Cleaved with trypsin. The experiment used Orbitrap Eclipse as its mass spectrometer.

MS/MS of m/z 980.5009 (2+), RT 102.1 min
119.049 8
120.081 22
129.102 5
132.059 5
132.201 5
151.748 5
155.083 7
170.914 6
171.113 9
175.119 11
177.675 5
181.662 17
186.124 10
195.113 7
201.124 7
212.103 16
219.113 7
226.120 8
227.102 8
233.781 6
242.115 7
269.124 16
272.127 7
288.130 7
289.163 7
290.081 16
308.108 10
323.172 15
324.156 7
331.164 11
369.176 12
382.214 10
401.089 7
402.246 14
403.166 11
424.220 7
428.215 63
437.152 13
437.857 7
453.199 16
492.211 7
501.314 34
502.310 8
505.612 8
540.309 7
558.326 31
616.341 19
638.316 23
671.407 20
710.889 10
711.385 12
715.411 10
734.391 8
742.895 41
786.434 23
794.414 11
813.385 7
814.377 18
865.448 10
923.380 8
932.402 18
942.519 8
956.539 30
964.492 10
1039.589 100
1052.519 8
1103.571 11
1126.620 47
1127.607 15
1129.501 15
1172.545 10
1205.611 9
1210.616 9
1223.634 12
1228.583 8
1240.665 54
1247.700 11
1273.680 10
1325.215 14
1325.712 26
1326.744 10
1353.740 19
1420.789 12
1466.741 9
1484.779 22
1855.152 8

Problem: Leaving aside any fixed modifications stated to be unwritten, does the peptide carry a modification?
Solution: Yes, report carbamidomethylation on C4.

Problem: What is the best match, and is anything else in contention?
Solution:
1) VAFC[+57.0215]ELNSPNLVDVLNR (99%)

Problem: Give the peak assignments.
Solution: 175.119 [y1] | 289.163 [y2] | 402.246 [y3] | 501.314 [y4] | 616.341 [y5] | 715.411 [y6] | 1039.589 [y9] | 1126.620 [y10] | 1240.665 [y11] | 1353.740 [y12] | 171.113 [b2] | 1223.634 [y11-17] | 403.166 [C[+57.0215]EL internal] | 120.081 [imm(F)]

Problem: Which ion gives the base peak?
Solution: The signal at m/z 1039.589 corresponds to y9, namely the last 9 residues (PNLVDVLNR), charge 1+.

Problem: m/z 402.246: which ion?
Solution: m/z 402.246 is assigned as y3, that is, the last 3 residues (LNR), charge 1+.

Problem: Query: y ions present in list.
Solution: y1, y2, y3, y4, y5, y6, y9, y10, y11 and y12.

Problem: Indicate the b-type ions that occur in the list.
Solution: b2.